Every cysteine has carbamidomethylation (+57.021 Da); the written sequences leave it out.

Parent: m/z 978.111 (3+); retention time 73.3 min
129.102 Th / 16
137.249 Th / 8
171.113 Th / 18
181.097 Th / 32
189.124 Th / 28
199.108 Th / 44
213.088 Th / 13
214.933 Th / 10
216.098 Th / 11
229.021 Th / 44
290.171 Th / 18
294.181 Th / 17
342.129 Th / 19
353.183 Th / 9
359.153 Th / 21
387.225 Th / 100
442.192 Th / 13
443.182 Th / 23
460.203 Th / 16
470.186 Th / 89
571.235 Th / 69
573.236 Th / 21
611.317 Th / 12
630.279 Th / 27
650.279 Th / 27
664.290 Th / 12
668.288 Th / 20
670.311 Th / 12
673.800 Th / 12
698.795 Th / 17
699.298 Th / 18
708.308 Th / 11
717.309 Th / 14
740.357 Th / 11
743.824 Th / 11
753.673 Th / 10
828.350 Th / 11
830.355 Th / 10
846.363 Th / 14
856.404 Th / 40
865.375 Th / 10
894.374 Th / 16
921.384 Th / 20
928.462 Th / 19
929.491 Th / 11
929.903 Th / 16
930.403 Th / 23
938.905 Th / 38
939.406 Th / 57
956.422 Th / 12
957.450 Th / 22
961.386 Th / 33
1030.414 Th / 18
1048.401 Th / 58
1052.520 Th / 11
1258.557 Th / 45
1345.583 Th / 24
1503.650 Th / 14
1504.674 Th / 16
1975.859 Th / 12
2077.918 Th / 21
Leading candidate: KEEGDASEDSPLSSASSQAVTPDEQPTLG
ID confidence: very strong
PTMs: none
Chemical formula: C119H190N32O54
Monoisotopic mass: 2931.3105 Da
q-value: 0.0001
Peak labels:
129.102 Th / 16 = n/a
137.249 Th / 8 = n/a
171.113 Th / 18 = y_2-H2O
181.097 Th / 32 = int TP-H2O
189.124 Th / 28 = y_2
199.108 Th / 44 = int TP
213.088 Th / 13 = int PD
214.933 Th / 10 = n/a
216.098 Th / 11 = int SQ
229.021 Th / 44 = n/a
290.171 Th / 18 = y_3
294.181 Th / 17 = n/a
342.129 Th / 19 = int PDE
353.183 Th / 9 = n/a
359.153 Th / 21 = b_7++
387.225 Th / 100 = y_4
442.192 Th / 13 = n/a
443.182 Th / 23 = int TPDE
460.203 Th / 16 = n/a
470.186 Th / 89 = int PDEQ
571.235 Th / 69 = n/a
573.236 Th / 21 = b_11++
611.317 Th / 12 = n/a
630.279 Th / 27 = b_6
650.279 Th / 27 = n/a
664.290 Th / 12 = b_13-H2O++
668.288 Th / 20 = int PDEQPT
670.311 Th / 12 = n/a
673.800 Th / 12 = n/a
698.795 Th / 17 = n/a
699.298 Th / 18 = b_7-H2O
708.308 Th / 11 = n/a
717.309 Th / 14 = b_7
740.357 Th / 11 = n/a
743.824 Th / 11 = b_15-NH3++
753.673 Th / 10 = n/a
828.350 Th / 11 = b_8-H2O
830.355 Th / 10 = b_17-H2O++
846.363 Th / 14 = b_8
856.404 Th / 40 = y_8
865.375 Th / 10 = n/a
894.374 Th / 16 = b_18-H2O++
921.384 Th / 20 = n/a
928.462 Th / 19 = n/a
929.491 Th / 11 = n/a
929.903 Th / 16 = b_19-H2O++
930.403 Th / 23 = b_19-NH3++
938.905 Th / 38 = b_19++
939.406 Th / 57 = b_19++ iso1
956.422 Th / 12 = n/a
957.450 Th / 22 = y_9
961.386 Th / 33 = b_9
1030.414 Th / 18 = b_10-H2O
1048.401 Th / 58 = b_10
1052.520 Th / 11 = n/a
1258.557 Th / 45 = b_12
1345.583 Th / 24 = b_13
1503.650 Th / 14 = b_15
1504.674 Th / 16 = n/a
1975.859 Th / 12 = b_20
2077.918 Th / 21 = n/a

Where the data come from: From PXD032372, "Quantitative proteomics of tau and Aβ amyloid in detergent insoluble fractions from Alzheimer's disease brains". The specimen is from Homo sapiens. Proteins were proteolysed with Lys-N. The instrument was Orbitrap Eclipse, and the fragmentation method was HCD.